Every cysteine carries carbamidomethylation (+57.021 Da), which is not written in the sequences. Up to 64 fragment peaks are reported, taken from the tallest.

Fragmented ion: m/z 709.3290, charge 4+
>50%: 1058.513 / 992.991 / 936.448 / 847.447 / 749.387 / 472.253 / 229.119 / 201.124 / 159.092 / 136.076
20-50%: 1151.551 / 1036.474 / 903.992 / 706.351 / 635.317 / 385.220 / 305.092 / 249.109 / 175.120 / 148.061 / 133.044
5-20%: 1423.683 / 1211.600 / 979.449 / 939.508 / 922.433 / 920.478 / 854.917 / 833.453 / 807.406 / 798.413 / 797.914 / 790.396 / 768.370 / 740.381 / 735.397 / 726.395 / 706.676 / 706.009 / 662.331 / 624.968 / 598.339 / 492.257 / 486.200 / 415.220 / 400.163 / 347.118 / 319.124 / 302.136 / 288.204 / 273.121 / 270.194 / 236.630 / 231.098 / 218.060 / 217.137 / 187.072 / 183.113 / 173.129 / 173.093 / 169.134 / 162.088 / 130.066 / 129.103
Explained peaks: 175.120: y1, 288.204: y2, 598.339: y4, 726.395: y5, 920.478: y7, 1211.600: y9, 1423.683: y11, 790.396: y12 2+, 854.917: y13 2+, 936.448: y14 2+, 992.991: y15 2+, 662.331: y15 3+, 1058.513: y16 2+, 706.009: y16 3+, 1151.551: y17 2+, 229.119: b2, 270.194: y2-H2O, 201.124: a2, 218.060: internal-GC, 305.092: internal-SGC, 319.124: internal-CW-CO, 347.118: internal-CW, 133.044: immonium C(cam), 136.076: immonium Y, 159.092: immonium W
Likeliest peptide: VESGCWMIYERPN(deam)YQGHQYFLR
Confidence: very likely
Other contenders: VESGCWMIYERPNYQ(deam)GHQYFLR - long shot
These differ only in where the modification sits.
Mods: deamidation on N13
Chemical formula: C128H180N34O36S2
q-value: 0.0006
Source protein: Gamma-crystallin B (CRYGB, P07316)

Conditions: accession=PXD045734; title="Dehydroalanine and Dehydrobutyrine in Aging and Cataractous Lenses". The sample derives from Homo sapiens. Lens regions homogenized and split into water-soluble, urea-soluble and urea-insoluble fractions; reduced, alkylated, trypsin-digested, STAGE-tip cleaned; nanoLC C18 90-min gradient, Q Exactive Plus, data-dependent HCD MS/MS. The sample: material: lens fiber cells; extract: urea-insoluble fraction; lens region: inner nucleus. The proteins were cleaved with trypsin. The technique used to fragment the peptides was HCD.